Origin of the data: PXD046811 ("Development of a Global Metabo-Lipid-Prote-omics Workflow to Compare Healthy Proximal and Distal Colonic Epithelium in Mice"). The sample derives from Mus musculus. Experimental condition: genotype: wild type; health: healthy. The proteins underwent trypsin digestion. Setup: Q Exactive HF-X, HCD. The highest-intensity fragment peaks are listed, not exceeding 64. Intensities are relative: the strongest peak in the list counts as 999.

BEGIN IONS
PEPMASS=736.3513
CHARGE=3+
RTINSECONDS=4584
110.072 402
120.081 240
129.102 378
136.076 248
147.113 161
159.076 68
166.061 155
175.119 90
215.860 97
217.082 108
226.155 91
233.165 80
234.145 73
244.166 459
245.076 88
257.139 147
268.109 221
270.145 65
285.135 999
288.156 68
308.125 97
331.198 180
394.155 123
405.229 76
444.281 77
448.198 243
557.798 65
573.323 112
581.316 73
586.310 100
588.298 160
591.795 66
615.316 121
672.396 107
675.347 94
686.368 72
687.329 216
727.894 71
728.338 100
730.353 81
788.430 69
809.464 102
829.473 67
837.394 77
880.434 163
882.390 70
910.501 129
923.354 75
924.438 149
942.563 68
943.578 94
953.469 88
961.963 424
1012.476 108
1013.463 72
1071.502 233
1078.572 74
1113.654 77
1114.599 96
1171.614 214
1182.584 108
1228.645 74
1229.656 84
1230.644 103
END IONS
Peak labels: 110.072 -> imm H, 120.081 -> imm F, 129.102 -> y1-H2O+, 136.076 -> imm Y, 147.113 -> y1+, 217.082 -> int. SE, 226.155 -> y2-H2O+, 244.166 -> y2+, 245.076 -> int. ED, 257.139 -> a2+, 285.135 -> b2+, 308.125 -> int. YGS, 331.198 -> y3+, 405.229 -> y7++, 444.281 -> y4+, 448.198 -> b3+, 557.798 -> y10++, 573.323 -> y5+, 586.310 -> y11++, 672.396 -> y6+, 686.368 -> y13++, 687.329 -> y19+++, 730.353 -> precursor-H2O+++, 880.434 -> y17++, 882.390 -> b16++, 910.501 -> y8+, 923.354 -> b8+, 961.963 -> y18++, 1114.599 -> y10+, 1171.614 -> y11+
Best match: FHYGSEDSLGGFTHVEISPK (prob. 0.99)
Modified residues: none
Calculated monoisotopic mass: 2206.0331 Da
Explained intensity: 64%
Backbone bonds with an ion: 15 of 19
Source protein: Tartrate-resistant acid phosphatase type 5 (Acp5, Q05117)
Protein positions: 283-302
Organism: Mus musculus
Observed mass: 2206.032 Da